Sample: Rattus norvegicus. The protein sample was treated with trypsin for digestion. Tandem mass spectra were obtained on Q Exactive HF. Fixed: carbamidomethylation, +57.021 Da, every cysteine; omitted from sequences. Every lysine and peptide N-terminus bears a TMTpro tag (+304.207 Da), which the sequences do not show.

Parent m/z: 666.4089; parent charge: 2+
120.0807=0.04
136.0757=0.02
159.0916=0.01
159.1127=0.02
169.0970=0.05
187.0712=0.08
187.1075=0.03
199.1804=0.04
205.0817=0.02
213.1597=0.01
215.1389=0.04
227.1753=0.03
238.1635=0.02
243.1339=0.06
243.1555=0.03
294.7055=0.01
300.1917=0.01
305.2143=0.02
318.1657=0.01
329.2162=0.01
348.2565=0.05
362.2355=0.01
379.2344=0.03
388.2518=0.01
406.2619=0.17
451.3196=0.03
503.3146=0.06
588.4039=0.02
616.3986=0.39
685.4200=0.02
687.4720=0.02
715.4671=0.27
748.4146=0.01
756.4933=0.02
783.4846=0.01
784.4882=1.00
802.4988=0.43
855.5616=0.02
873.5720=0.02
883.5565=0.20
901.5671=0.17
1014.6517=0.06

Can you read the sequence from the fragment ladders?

Precursor: m/z 666.4089; charge: 2+; neutral mass: 1330.803 Da.

b ions in order from the N-terminus, measured from a proton (1.007):
b1 406.2619: +405.2546 = T with the terminal +304.21
b2 503.3146: +97.0527 = P
b3 616.3986: +113.0840 = L/I
b4 715.4671: +99.0685 = V
b5 802.4988: +87.0317 = S
b6 901.5671: +99.0683 = V
b7 1014.6517: +113.0846 = L/I
Going from the last b ion to the whole peptide (MH+ minus water): 299.15 = a gap, perhaps L/I + W

Reading, N- to C-terminus: TPLVSVL<gap 299.15> (unresolved stretches are given as masses). Any L could be I.

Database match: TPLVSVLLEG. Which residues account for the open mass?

LEG weighs 299.148, for the gap of 299.15.
Whole peptide: calculated 1330.803 Da, measured 1330.803.

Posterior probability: 99%
Peak assignments:
784.4882,b5-H2O+
802.4988,b5+
616.3986,b3+
715.4671,b4+
883.5565,b6-H2O+
901.5671,b6+
406.2619,b1+
187.0712,y2-H2O+
243.1339,int(LE)
1014.6517,b7+
503.3146,b2+
169.0970,int(VS-H2O)
199.1804,int(LL-CO)
215.1389,int(LE-CO)
227.1753,int(LL)
187.1075,int(VS)
588.4039,a3+
873.5720,a6+
159.1127,int(VS-CO)
305.2143,tag ion
205.0817,y2+
687.4720,a4+
318.1657,y3+
300.1917,int(LVS)
213.1597,int(LV)